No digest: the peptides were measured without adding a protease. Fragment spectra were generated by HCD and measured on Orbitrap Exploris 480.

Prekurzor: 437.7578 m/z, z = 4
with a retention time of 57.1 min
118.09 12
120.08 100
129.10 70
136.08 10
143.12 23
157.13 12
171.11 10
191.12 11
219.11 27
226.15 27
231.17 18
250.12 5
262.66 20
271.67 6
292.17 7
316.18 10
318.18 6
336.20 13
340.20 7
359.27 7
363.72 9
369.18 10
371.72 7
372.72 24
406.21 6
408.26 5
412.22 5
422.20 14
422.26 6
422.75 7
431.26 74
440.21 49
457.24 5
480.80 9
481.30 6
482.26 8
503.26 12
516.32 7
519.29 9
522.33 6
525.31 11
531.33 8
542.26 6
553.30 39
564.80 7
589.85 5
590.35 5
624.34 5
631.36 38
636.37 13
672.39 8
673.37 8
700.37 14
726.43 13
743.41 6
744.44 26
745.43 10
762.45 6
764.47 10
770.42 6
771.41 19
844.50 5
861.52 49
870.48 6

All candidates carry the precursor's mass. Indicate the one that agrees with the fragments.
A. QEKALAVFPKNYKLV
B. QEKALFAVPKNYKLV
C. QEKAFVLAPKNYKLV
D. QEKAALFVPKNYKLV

Choose B, QEKALFAVPKNYKLV. b and y ions matched: 10 for A, 12 for B, 9 for C and 10 for D.

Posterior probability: 99%
Fragment assignments: 118.09 (y1), 231.17 (y2), 359.27 (y3), 522.33 (y4), 636.37 (y5), 764.47 (y6), 861.52 (y7), 431.26 (y7 2+), 480.80 (y8 2+), 516.32 (y9 2+), 589.85 (y10 2+), 457.24 (b4), 844.50 (y7-NH3), 422.75 (y7-NH3 2+), 369.18 (b3-NH3), 440.21 (b4-NH3), 553.30 (b5-NH3), 700.37 (b6-NH3), 770.42 (b7-H2O), 771.41 (b7-NH3), 870.48 (b8-NH3), 143.12 (internal-AV-CO), 171.11 (internal-AV), 191.12 (internal-FA-CO), 219.11 (internal-FA), 226.15 (internal-PK), 292.17 (internal-YK), 318.18 (internal-FAV), 340.20 (internal-PKN), 406.21 (internal-KNY), 503.26 (internal-PKNY), 519.29 (internal-NYKL), 631.36 (internal-PKNYK), 744.44 (internal-PKNYKL), 120.08 (imm F), 136.08 (imm Y), 590.35 (y10 2+ isotope)